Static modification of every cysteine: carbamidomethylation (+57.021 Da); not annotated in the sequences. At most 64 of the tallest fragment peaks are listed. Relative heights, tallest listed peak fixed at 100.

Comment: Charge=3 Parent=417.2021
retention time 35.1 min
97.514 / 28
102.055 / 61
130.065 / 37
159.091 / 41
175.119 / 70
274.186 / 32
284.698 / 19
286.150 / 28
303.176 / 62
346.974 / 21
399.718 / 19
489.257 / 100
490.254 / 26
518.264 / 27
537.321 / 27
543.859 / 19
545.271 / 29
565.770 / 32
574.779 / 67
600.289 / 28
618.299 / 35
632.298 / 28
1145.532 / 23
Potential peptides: {"TSREASEWQR": "99%"}
Chemical formula: C51H80N18O19 | Monoisotopic mass: 1248.5847 Da | Share of listed intensity explained: 68% | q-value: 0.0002 | Residues whose order the peaks leave open: S2-A5
Peak labels: immonium E 102.055, immonium W 159.091, y1 175.119, y2-NH3 286.150, y2 303.176, y3 489.257, b5 545.271, y9-H2O^2 565.770, y9^2 574.779, y4-H2O 600.289, y4 618.299, b6 632.298

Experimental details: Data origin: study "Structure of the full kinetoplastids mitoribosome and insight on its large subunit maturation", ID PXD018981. Species listed for the study: Leishmania tarentolae and Trypanosoma cruzi cruzi. The protease here was trypsin. Spectra were acquired on Q Exactive.